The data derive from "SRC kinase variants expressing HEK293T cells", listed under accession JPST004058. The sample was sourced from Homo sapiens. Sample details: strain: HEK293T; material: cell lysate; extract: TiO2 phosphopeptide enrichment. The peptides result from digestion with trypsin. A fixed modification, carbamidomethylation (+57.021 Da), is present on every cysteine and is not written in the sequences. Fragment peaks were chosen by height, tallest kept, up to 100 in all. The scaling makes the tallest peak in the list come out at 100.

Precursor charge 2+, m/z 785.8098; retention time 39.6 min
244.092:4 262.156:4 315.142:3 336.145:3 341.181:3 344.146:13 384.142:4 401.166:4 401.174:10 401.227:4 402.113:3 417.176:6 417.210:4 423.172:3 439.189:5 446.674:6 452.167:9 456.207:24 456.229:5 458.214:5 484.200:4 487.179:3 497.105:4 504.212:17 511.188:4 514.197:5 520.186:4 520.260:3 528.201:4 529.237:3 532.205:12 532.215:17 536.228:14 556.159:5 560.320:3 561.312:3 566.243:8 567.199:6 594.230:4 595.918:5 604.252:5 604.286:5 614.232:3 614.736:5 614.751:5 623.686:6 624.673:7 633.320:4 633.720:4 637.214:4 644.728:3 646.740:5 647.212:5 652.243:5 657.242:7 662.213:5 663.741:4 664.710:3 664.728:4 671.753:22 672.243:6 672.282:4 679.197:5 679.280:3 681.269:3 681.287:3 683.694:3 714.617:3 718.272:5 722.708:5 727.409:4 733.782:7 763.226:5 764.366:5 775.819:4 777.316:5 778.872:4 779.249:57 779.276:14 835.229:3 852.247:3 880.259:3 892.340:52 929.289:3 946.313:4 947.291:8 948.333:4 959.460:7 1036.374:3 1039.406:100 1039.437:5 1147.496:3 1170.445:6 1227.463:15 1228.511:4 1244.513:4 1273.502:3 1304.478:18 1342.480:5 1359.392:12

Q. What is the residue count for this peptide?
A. Peptide length = 12 residues.

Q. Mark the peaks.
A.
mz,ion
536.23,y4
779.25,y5 +Y(ph)
892.34,y6 +I
446.67,y6++
1039.41,y7 +F
1170.45,y8 +M
1227.46,y9 +G
614.23,y9++
1342.48,y10 +D
671.75,y10++
344.15,b3 +DLD
401.17,b4 +G
532.21,b5 +M
679.28,b6 +F
514.20,b5-H2O
504.21,a5

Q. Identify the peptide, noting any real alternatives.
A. DLDGMFIY(ph)NCSR
Reliability: high
Alternative assignments: -